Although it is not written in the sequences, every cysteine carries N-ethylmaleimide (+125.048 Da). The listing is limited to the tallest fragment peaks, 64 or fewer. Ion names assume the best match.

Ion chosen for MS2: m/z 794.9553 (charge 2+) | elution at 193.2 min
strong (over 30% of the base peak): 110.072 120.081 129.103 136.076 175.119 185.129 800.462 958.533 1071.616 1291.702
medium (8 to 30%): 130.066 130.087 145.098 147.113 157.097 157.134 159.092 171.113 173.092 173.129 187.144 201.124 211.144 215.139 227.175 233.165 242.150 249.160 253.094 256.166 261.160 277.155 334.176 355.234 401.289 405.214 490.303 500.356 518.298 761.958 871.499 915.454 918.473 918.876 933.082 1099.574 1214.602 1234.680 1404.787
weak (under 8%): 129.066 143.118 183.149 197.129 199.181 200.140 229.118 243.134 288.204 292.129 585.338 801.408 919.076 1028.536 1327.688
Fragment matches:
AG internal	129.07
imm. Y	136.08
LG-CO internal	143.12
a2	157.13
LG internal	171.11
IS-CO internal	173.13
y1	175.12
b2	185.13
LL-CO internal	199.18
IS internal	201.12
LL internal	227.18
YI-CO internal	249.16
YI internal	277.16
y2	288.20
LGY internal	334.18
b4	355.23
y3	401.29
a5	490.30
y4	500.36
b5	518.30
y7	800.46
y8	871.50
y9	958.53
y10	1071.62
y11	1234.68
y12	1291.70
y13	1404.79
Putative IDs: {"ALLGYISAGQDVLIR": "99%"}
PTMs: none
Calculated mass: 1587.8984 Da
Mass error: -1.5 ppm
Intensity explained: 54%
Bonds covered: 11 of 14
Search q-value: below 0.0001
Organism: Drosophila melanogaster
Probably mixed in: FLIDALNDTPLEAR [z=2] - b2 261.16, y5 585.34, y7 801.41, y8 915.45, y9 1028.54, y10 1099.57, y11 1214.60, y12 1327.69

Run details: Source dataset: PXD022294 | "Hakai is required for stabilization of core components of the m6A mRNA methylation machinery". Sample origin: Drosophila melanogaster. Conditions of this sample: strain: S2R+; material: cells; genotype: control knockdown (lacZ dsRNA). Proteins were proteolysed with trypsin. Recorded with HCD fragmentation (instrument: Q Exactive Plus).